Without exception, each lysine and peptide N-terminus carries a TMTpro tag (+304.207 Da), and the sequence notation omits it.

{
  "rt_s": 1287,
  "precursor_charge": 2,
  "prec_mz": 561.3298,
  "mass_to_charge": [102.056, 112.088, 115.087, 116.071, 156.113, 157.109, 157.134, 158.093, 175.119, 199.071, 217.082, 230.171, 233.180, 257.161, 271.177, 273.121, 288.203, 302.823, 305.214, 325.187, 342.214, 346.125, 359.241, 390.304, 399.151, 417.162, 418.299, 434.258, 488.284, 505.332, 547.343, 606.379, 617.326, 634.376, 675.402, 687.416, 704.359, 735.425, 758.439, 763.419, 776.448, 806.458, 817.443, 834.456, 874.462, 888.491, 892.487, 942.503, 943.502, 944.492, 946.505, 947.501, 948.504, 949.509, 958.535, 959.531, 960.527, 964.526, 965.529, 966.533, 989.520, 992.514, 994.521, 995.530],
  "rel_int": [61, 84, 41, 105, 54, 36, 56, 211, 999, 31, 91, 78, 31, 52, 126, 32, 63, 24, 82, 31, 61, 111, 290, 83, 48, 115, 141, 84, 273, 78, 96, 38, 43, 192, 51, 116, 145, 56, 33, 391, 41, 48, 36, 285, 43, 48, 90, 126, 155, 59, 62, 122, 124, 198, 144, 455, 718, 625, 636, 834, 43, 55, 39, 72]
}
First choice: ISEEALR, probability 50%; LSEEAIR, probability 50%
Observed mass: 1120.645 Da
Identified fragments for the leading candidate: 102.06 -> E immonium; 112.09 -> R-NH3 immonium; 157.11 -> y1-H2O; 158.09 -> y1-NH3; 175.12 -> y1; 271.18 -> y2-NH3; 288.20 -> y2; 305.21 -> whole tag; 342.21 -> y3-NH3; 346.13 -> int. SEE; 359.24 -> y3; 390.30 -> a1; 417.16 -> int. SEEA; 418.30 -> b1; 488.28 -> y4; 505.33 -> b2; 606.38 -> a3; 617.33 -> y5; 634.38 -> b3; 704.36 -> y6; 735.43 -> a4; 763.42 -> b4; 806.46 -> a5; 834.46 -> b5

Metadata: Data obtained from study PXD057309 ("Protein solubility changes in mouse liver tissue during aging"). Species: Mus musculus. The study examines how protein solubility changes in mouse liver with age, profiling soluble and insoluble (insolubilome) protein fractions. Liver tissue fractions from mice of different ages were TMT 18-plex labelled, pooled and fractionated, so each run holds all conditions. The sample: run type: fraction series; material: liver; fraction: 22. Proteolysis was carried out with trypsin. MS/MS on Orbitrap Exploris 480, fragmentation by HCD.